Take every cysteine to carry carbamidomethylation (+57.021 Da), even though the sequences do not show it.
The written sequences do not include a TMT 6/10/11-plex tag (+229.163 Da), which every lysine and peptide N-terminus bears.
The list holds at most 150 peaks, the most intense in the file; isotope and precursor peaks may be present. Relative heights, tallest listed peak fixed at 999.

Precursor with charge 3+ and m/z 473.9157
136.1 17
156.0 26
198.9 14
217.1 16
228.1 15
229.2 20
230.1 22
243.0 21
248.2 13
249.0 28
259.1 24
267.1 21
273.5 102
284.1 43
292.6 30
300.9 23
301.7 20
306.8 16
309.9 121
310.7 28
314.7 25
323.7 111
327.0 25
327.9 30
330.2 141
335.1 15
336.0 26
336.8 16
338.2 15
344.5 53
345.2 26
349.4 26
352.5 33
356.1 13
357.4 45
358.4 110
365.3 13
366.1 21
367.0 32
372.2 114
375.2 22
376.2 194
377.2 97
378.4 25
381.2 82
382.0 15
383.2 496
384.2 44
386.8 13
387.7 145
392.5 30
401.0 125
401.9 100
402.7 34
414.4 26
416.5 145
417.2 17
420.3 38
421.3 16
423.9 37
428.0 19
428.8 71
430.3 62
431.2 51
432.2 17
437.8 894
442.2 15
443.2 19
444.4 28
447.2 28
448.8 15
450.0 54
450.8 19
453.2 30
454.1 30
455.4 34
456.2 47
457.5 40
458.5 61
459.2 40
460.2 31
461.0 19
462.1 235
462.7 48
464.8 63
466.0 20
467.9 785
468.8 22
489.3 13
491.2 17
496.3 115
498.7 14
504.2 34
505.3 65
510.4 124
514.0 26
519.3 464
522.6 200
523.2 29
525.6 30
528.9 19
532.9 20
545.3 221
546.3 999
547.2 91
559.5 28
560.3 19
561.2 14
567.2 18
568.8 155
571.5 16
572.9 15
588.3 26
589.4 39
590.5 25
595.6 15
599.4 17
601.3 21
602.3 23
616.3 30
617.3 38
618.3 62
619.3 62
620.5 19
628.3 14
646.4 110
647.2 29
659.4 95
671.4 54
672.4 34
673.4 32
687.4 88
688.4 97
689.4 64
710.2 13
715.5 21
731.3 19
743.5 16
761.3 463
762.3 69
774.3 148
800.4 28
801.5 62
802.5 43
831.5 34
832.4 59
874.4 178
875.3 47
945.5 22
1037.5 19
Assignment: DSLTDLYVQH
Probability correct: 85%
Not ruled out: DAETDGPEK [10%]
Different peptides fit this precursor.
Chemical formula: C60[13C]4H99N14[15N]O21
Calculated monoisotopic mass: 1418.7244 Da
Intensity explained: 55%
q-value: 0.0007
From protein: Ashwin (C2orf49, Q9BVC5)
Protein's organism: Homo sapiens
Peptide ends: one end was not made by the enzyme
Order taken from the database: S2-L3
Peak labels (top candidate):
  546.3 y4
  437.8 b6²⁺
  467.9 parent-H2O³⁺
  383.2 y3
  519.3 b7²⁺
  761.3 b5
  545.3 b3
  874.4 b6
  568.8 b8²⁺
  774.3 y6
  387.7 y6²⁺
  330.2 y5²⁺
  510.4 b7-H2O²⁺
  372.2 b5-H2O²⁺
  323.7 b4²⁺
  646.4 b4
  659.4 y5
  547.2 y4 iso1
  381.2 b5²⁺
  762.3 b5 iso1
  384.2 y3 iso1
  284.1 y2
  647.2 b4 iso1
  156.0 y1
  345.2 b1

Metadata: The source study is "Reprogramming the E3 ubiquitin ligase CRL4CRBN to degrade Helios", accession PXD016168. Taxon: Homo sapiens. The protease here was trypsin. Instrument = Orbitrap Fusion Lumos; fragmentation = CID. Low-resolution MS/MS; allow 0.5 m/z on fragment masses.